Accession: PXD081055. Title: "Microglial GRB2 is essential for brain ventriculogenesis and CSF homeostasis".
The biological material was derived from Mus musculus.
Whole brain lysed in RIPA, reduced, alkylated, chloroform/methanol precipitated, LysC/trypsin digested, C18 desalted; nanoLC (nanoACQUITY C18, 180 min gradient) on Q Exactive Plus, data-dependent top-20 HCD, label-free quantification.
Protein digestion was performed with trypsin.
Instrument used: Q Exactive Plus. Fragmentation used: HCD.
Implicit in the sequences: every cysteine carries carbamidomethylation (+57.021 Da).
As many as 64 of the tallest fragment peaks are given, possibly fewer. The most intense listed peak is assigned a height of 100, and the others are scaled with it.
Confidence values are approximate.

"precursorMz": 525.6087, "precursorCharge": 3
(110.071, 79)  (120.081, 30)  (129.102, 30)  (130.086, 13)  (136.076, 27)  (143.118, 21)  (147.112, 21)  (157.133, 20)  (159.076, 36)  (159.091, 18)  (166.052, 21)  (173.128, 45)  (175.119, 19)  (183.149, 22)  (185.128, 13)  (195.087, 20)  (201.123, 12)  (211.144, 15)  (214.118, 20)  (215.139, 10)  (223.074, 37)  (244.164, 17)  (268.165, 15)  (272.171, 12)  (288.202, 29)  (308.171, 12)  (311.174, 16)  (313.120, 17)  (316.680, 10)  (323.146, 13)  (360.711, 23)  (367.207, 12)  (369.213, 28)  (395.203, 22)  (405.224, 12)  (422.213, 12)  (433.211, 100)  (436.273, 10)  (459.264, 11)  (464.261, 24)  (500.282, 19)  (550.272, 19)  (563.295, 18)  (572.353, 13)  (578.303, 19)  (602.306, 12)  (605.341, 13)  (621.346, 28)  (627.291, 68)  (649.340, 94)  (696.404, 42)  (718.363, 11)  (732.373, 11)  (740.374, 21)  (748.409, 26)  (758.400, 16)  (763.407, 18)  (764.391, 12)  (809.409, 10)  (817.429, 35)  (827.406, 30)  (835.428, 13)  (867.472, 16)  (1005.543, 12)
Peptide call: VNIHGGAVSLGHPIGM(ox)
Match confidence: very high
PTMs: oxidation on M16
Elemental formula: C68H111N21O20S
Calculated monoisotopic mass: 1573.8035 Da
Error: +0.5 ppm
Explained intensity: 61%
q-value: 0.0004
Specificity: one end was not made by the enzyme
Order not fixed by the main ion series: V1-N2, I3-H4, P13-I14
Peak annotations: {"H immonium": 110.071, "y2-CH4SO+": 159.076, "y1+": 166.052, "int. SL-CO": 173.128, "int. PI-CO": 183.149, "int. HG": 195.087, "int. SL": 201.123, "int. PI": 211.144, "b2+": 214.118, "y2+": 223.074, "int. PIG": 268.165, "int. IHG": 308.171, "int. HGGA": 323.146, "y4-CH4SO+": 369.213, "int. SLGH": 395.203, "int. LGHP": 405.224, "int. NIHG": 422.213, "y4+": 433.211, "b4+": 464.261, "b12-NH3++": 563.295, "b6+": 578.303, "a7+": 621.346, "y6+": 627.291, "b7+": 649.340, "y7+": 740.374, "b8+": 748.409, "y8-CH4SO+": 763.407, "b9-H2O+": 817.429, "y8+": 827.406, "b11+": 1005.543}